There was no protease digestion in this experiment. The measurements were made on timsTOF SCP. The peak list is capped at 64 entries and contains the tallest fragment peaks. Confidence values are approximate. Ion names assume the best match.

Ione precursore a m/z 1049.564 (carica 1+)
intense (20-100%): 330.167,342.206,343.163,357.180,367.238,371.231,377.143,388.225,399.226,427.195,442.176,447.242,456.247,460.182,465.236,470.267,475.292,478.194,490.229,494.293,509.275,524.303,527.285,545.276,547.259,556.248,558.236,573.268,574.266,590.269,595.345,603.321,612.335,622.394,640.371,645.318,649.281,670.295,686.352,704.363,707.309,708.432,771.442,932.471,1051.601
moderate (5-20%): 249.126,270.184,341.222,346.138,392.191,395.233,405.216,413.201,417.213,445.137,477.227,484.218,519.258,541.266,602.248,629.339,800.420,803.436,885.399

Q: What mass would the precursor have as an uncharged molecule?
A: (m/z − 1.00728) × 1 = 1048.557 Da.

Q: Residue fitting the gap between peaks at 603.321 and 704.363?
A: Spacing 101.042 -> threonine (T), residue mass 101.048.

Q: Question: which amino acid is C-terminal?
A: Valine, symbol V.

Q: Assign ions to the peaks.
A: 447.242 y4, 341.222 b3, 456.247 b4, 603.321 b5, 704.363 b6, 932.471 b8, 686.352 b6-H2O, 800.420 b7-NH3

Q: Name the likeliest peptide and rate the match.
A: ILNDFTLDV
Chance of being right: 99%